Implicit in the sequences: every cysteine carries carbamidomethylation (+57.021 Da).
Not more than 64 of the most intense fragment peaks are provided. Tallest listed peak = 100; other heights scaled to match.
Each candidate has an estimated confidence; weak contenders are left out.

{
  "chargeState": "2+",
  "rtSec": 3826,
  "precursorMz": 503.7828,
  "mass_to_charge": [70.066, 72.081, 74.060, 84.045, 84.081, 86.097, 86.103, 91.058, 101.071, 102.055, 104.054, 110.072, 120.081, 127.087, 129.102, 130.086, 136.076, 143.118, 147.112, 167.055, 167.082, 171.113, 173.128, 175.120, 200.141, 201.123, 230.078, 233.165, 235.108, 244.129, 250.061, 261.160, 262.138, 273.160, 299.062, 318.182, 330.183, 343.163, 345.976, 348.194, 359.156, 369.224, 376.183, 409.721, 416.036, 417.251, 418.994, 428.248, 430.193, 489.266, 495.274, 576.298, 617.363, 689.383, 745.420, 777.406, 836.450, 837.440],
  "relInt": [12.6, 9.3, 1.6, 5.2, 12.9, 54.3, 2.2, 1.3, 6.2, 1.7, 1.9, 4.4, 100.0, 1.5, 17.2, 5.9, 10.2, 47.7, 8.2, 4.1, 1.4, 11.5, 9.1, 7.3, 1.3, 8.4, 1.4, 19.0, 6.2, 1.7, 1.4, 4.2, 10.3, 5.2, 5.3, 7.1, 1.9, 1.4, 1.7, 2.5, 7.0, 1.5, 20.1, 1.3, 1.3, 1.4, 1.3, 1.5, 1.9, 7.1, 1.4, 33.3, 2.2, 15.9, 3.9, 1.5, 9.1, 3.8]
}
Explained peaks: 72.081 (Imm-V), 84.045 (Imm-Q-NH3), 84.081 (Imm-K-NH3), 86.097 (Imm-L/I), 101.071 (Imm-Q), 129.102 (y1-H2O), 130.086 (y1-NH3), 136.076 (Imm-Y), 143.118 (a2), 147.112 (y1), 171.113 (b2), 244.129 (y2-H2O), 262.138 (y2), 348.194 (internal LAY), 409.721 (y7-H2O^2), 489.266 (y4), 495.274 (precursor-NH3^2), 617.363 (b6), 745.420 (b7), 836.450 (y7)
Possible peptides:
1. LGLAYVQDK 95%
Elemental formula: C46H75N11O14; Explained intensity: 43%; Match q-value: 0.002; Source protein: Uncharacterized protein (DPMN_120531, A0A9D4GP54); Species: Dreissena polymorpha; Observed mass: 1005.551 Da; Residues the ladder does not order: L1-G2, L3-Y5

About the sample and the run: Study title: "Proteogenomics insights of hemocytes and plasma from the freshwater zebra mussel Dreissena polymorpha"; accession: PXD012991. Origin (species): Dreissena polymorpha. Proteins were digested with trypsin. Instrument: Q Exactive.